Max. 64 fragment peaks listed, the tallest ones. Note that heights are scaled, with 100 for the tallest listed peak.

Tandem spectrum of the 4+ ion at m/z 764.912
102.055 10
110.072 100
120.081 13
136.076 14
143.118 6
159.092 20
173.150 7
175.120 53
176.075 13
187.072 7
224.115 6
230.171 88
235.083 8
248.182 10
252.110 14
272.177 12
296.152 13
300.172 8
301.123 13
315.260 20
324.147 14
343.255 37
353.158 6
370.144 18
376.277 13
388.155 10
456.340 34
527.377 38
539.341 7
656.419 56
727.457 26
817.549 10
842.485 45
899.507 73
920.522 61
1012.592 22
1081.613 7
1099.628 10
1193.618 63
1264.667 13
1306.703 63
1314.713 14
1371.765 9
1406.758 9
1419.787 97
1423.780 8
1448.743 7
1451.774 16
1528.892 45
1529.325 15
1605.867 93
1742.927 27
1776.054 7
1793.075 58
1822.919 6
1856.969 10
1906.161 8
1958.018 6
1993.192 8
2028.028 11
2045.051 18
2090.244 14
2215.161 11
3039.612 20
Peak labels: 102.055 imm E, 110.072 imm H, 159.092 imm W, 175.120 y1, 187.072 int. AD, 224.115 int. NH-28, 230.171 cleaved tag, 252.110 int. NH, 272.177 int. WL-28, 296.152 int. HW-28, 300.172 int. WL, 315.260 a1, 324.147 int. HW, 343.255 b1, 353.158 int. TNH, 456.340 b2, 527.377 b3, 656.419 b4, 727.457 b5, 842.485 b6, 899.507 b7, 920.522 y5, 1012.592 b8, 1081.613 b9-18, 1099.628 b9, 1193.618 y8, 1306.703 y9, 1314.713 b11, 1419.787 y10, 1423.780 a12, 1451.774 b12, 1605.867 y11, 1742.927 y12, 1856.969 y13, 1958.018 y14, 2028.028 y15-17, 2045.051 y15, 2215.161 y17
Best hit: [+229.1629]-ILAEADGLSTNHWLIGTDK[+229.1629]C[+57.0215]VER (very strong)
PTMs: a TMT 6/10/11-plex tag on the N-terminus, a TMT 6/10/11-plex tag on K19 and carbamidomethylation on C20; Monoisotopic mass: 3055.6167 Da; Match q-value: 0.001; Measured neutral mass: 3055.619 Da; Residues the ladder does not order: G16-D18, K19-E22

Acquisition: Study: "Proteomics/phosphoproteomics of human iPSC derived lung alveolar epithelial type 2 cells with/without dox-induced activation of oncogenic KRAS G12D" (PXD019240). Sample from Homo sapiens. Conditions of this sample: strain: iPSC line with NKX2-1 GFP and SFTPC tdTomato reporters; material: iPSC-derived alveolar epithelial type 2 cells; genotype: doxycycline-inducible KRAS G12D in AAVS1; extract: whole proteome; tmt mix: doxycycline vs vehicle. Proteins were subjected to digestion with trypsin. Run on Q Exactive HF-X. The software merged each recognised isotope cluster into one peak at charge 1.